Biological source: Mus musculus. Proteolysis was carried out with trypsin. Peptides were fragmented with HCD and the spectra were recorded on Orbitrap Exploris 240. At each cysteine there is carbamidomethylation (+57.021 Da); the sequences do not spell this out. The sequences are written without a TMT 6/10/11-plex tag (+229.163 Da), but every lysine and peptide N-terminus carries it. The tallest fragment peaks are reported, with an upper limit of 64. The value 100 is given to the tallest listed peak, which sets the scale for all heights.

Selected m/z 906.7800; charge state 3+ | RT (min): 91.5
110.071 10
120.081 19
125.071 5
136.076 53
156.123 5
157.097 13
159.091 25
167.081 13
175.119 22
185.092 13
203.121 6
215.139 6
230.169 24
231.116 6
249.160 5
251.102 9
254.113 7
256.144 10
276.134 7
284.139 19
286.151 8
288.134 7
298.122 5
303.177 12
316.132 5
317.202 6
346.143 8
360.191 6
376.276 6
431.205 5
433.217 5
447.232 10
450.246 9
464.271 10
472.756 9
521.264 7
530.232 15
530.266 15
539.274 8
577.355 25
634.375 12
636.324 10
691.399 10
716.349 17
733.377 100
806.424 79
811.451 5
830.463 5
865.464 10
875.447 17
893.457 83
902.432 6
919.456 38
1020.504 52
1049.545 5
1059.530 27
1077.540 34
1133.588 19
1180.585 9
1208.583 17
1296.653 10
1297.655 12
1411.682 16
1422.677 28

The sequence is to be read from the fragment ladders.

The precursor ion (m/z 906.7800, charge 3+) has a neutral mass of 2717.318 Da.

Here is the y series, read from the C-terminus and starting from water plus a proton (19.018):
y1 175.119: +156.101 = R
y2 303.177: +128.058 = Q
y3 450.246: +147.069 = F
y4 636.324: +186.078 = W
y5 733.377: +97.053 = P
y6 919.456: +186.079 = W
y7 1020.504: +101.048 = T
y8 1133.588: +113.084 = L/I
y9 1296.653: +163.065 = Y
y10 1411.682: +115.029 = D
Final y -> MH+: 1306.64 = a gap, left open

The b ions, taken from the N-terminus, build up from a proton (1.007):
b1 317.202: +316.195 = S with the terminal +229.16
b2 464.271: +147.069 = F
b3 577.355: +113.084 = L/I
b4 634.375: +57.020 = G
b5 691.399: +57.024 = G
b6 806.424: +115.025 = D
b7 893.457: +87.033 = S
b9 1077.540: +184.083 = tentatively P + S, order unknown
b10 1208.583: +131.043 = M
b12 1422.677: +214.094 = tentatively D + V, order unknown

The complement of y 1411.682 lies 99.07 from b 1208.583: V

Result: SFLGGDS[184.083]MVDYLTWPWFQR, incomplete where a mass is shown. Leu and Ile weigh the same, so both are written L.

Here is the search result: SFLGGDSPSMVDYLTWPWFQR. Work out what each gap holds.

PS accounts for the 184.083 gap (calc. 184.085).
The peptide's calculated mass is 2717.315 Da.

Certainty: confident, 99%
Fragment ions:
| m/z | ion |
|---|---|
| 733.377 | y5 |
| 893.457 | b7 |
| 806.424 | b6 |
| 136.076 | immonium Y |
| 1020.504 | y7 |
| 919.456 | y6 |
| 1077.540 | b9 |
| 1422.677 | b12 |
| 1059.530 | b9-H2O |
| 159.091 | immonium W |
| 577.355 | b3 |
| 230.169 | tag ion |
| 175.119 | y1 |
| 120.081 | immonium F |
| 1133.588 | y8 |
| 284.139 | int(WP) |
| 875.447 | b7-H2O |
| 1208.583 | b10 |
| 716.349 | y5-NH3 |
| 1411.682 | y10 |
| 530.232 | int(PSMVD) |
| 167.081 | int(SP-H2O) |
| 185.092 | int(SP) |
| 157.097 | int(SP-CO) |
| 634.375 | b4 |
| 303.177 | y2 |
| 1297.655 | y9 M+1 |
| 691.399 | b5 |
| 1296.653 | y9 |
| 636.324 | y4 |
| 865.464 | a7 |
| 464.271 | b2 |
| 256.144 | int(WP-CO) |
| 450.246 | y3 |
| 1180.585 | a10 |
| 286.151 | y2-NH3 |
| 346.143 | int(MVD) |
| 288.134 | int(TW) |
| 276.134 | int(FQ) |
| 317.202 | b1 |
| 215.139 | int(LT) |
| 231.116 | int(MV) |
| 203.121 | int(MV-CO) |
| 902.432 | y6-NH3 |
| 431.205 | int(PWF) |
| 433.217 | y3-NH3 |
| 298.122 | int(PSM-H2O) |
| 1049.545 | a9 |
| 316.132 | int(PSM) |